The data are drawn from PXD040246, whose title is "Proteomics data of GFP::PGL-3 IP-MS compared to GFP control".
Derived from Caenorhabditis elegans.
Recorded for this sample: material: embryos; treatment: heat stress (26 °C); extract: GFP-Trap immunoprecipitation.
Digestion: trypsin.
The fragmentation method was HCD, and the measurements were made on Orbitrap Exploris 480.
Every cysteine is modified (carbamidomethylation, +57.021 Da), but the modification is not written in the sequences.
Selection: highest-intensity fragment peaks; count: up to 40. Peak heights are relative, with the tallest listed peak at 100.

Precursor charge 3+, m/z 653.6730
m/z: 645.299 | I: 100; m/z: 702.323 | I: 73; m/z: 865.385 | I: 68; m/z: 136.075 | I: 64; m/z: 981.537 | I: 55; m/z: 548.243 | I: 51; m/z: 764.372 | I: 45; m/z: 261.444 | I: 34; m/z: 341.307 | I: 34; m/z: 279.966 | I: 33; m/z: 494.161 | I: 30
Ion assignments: [(136.075, "Y immonium"), (548.243, "y5"), (645.299, "y6"), (702.323, "y7"), (865.385, "y8"), (981.537, "b10")]
Interpretation: FGIDPPAGILLYGPPGCSK
P(correct): 90%
PTMs: only the fixed ones | Monoisotopic mass: 1957.9972 Da | Intensity explained: 70% | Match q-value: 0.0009 | Protein: ATPase family protein 2 homolog (cdc-48.3, Q21222) | Location: 488-506 | Protein's organism: Caenorhabditis elegans